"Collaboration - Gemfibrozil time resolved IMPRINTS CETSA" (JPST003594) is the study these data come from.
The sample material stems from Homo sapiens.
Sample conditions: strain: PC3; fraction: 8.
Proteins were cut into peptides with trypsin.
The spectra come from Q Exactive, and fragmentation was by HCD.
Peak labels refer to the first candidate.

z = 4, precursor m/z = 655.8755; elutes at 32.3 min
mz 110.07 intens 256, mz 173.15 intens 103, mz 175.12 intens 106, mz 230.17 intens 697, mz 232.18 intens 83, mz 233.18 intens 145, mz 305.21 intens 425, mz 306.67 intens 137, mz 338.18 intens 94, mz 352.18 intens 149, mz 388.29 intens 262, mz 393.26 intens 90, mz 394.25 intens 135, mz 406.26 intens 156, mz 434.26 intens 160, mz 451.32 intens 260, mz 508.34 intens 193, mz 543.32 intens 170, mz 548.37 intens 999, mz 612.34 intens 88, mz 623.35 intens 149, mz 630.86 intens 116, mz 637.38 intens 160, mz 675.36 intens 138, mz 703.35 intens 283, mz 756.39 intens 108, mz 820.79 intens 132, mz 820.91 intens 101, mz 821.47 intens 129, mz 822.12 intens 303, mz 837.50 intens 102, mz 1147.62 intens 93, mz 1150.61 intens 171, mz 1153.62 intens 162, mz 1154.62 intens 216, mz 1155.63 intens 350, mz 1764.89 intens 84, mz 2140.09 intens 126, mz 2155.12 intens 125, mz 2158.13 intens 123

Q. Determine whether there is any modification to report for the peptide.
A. Yes. Reportable: a TMTpro tag on the N-terminus, a TMTpro tag on K2, a TMTpro tag on K9 and a TMTpro tag on K11.

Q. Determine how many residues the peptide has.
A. Number of residues: 11.

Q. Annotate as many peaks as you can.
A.
451.32  y1 +K[TMTpro]
548.37  y2 +P
434.26  b1 +[TMTpro]-E
756.39  b7++
820.91  b8++ +E
406.26  a1
305.21  cleaved tag

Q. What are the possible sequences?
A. [TMTpro]-EK[TMTpro]EEEEEEK[TMTpro]PK[TMTpro]
Confidence: very strong
Not ruled out: none

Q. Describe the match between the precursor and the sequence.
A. m/z calculated: 655.8760. Resulting error: -0.8 ppm.

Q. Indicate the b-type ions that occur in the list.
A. b1, b7 and b8.

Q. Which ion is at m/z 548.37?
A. The identity of the m/z 548.37 peak is y2: the last 2 residues (PK), charge 1+.